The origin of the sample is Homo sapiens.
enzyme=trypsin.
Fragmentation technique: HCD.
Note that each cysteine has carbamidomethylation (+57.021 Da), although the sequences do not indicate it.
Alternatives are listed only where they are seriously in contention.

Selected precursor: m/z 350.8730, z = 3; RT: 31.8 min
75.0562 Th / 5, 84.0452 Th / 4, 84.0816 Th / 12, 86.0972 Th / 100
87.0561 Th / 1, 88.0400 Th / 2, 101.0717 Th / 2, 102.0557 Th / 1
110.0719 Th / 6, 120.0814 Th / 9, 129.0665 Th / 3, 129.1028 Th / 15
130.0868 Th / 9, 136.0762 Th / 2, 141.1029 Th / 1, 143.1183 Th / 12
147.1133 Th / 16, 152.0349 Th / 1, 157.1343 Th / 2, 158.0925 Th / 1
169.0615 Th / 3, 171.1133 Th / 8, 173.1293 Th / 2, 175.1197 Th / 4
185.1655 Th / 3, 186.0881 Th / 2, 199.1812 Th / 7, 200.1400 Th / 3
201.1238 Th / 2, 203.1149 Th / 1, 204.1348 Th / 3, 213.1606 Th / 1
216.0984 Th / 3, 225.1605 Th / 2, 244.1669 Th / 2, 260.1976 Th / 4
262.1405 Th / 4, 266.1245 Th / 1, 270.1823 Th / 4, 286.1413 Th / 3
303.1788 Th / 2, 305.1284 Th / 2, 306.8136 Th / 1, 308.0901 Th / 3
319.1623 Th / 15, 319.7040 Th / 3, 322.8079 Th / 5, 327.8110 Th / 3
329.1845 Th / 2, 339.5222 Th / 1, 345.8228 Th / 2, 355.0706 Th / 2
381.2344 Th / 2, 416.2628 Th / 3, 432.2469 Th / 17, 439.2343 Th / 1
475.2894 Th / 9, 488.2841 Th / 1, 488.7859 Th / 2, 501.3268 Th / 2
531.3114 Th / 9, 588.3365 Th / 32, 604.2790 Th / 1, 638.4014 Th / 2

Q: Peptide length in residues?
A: 9 residues in total.

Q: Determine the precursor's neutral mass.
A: Multiplying (m/z − 1.00728) by 3 gives a neutral mass of 1049.597 Da.

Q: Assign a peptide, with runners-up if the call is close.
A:
#1 GQNLHQILK: strong, 90%

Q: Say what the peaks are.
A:
  147.1133 y1
  260.1976 y2
  638.4014 y5
  319.7040 y5 2+
  186.0881 b2
  129.1028 y1-H2O
  130.0868 y1-NH3
  488.7859 y8-NH3 2+
  169.0615 b2-NH3
  158.0925 a2
  84.0452 immonium Q-NH3
  84.0816 immonium K-NH3
  86.0972 immonium L/I
  87.0561 immonium N
  101.0717 immonium Q
  110.0719 immonium H